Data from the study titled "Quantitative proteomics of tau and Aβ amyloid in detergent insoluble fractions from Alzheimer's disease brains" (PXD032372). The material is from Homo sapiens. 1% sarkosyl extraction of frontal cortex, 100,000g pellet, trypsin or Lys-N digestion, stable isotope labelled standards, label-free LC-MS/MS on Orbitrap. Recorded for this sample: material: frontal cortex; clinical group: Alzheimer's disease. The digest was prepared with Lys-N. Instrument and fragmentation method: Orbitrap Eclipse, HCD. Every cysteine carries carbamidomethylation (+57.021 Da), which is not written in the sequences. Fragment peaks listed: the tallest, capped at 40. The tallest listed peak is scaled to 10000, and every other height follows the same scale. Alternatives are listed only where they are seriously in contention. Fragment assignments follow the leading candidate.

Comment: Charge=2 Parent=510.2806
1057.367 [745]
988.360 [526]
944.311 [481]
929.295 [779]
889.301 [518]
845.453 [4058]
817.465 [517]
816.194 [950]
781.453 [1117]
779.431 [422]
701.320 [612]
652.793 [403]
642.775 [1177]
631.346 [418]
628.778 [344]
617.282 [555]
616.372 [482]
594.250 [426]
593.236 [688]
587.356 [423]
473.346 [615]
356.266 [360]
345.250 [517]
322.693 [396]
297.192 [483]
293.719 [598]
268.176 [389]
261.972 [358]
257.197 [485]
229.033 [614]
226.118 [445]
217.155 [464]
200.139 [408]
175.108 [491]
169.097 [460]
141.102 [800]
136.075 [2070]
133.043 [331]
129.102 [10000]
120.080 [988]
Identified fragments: {"y2": 175.11, "b5": 587.36, "b6²⁺": 322.69, "b9": 845.45, "b9-CH4SO": 781.45, "a9": 817.47}
Plausible peptides:
1. KVIM[Oxidation]VGSGGVG (prob. 90%)
Modifications: oxidation on M4; Calculated mass: 1018.5481 Da; Measured neutral mass: 1018.547 Da